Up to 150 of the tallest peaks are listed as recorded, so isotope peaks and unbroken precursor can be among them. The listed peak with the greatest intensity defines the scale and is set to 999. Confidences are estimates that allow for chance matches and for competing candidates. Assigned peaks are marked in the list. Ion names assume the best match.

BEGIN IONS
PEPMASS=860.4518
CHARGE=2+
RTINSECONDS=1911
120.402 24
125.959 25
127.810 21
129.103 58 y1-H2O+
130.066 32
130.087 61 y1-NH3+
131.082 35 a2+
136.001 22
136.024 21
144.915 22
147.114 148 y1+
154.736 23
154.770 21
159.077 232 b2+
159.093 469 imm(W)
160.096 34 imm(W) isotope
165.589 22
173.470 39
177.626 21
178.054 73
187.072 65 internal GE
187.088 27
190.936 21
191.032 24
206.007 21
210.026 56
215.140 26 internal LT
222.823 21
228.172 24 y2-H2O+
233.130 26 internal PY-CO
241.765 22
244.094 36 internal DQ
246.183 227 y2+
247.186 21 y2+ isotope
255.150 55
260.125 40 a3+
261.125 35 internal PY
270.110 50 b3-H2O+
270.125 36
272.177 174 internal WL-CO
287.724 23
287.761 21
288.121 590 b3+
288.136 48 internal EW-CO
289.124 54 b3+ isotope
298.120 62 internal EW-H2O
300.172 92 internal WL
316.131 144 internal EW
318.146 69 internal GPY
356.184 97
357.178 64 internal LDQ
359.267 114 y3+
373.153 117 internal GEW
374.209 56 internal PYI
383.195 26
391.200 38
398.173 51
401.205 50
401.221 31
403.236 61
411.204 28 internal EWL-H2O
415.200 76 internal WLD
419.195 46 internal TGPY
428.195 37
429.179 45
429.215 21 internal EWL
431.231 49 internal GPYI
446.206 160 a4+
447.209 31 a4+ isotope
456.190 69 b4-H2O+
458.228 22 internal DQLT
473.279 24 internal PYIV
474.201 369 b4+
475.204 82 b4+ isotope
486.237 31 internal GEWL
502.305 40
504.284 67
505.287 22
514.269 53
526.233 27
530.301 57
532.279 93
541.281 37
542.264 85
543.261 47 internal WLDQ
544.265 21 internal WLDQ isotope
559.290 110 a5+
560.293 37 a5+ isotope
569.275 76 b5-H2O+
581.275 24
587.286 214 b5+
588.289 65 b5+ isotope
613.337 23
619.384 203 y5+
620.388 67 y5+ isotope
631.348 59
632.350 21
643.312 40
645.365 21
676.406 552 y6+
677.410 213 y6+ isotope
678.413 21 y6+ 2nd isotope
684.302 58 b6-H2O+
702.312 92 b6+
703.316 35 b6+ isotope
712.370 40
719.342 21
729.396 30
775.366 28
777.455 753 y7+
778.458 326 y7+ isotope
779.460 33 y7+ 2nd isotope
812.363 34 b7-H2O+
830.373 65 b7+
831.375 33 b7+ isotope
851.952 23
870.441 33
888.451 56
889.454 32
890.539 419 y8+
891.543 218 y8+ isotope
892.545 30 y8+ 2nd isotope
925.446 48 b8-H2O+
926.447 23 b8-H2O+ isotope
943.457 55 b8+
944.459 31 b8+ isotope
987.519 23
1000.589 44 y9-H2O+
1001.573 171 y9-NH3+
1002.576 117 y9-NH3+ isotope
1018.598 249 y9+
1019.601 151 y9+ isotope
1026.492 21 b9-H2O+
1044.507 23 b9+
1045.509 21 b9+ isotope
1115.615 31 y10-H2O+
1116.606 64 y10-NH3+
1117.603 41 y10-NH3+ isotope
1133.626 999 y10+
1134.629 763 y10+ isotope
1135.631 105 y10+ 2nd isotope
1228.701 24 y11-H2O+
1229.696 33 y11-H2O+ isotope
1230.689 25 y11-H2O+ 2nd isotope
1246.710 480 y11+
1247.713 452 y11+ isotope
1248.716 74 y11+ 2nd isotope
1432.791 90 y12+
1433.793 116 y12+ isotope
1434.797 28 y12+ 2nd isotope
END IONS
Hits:
* TGEWLDQLTGPYIVK | secure
PTMs: none
Monoisotopic mass: 1718.8879 Da
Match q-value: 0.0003
Neutral mass: 1718.889 Da

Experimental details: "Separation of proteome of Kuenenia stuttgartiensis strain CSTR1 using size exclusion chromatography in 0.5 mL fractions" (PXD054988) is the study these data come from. Sample source (organism): Candidatus Kuenenia stuttgartensis. Sample details: run type: fraction series; strain: CSTR1; material: cell extract; extract: size exclusion fraction F3 (0.5 mL); fraction: F3. The sample was digested using trypsin. Fragmentation by HCD; spectra measured on Orbitrap Fusion.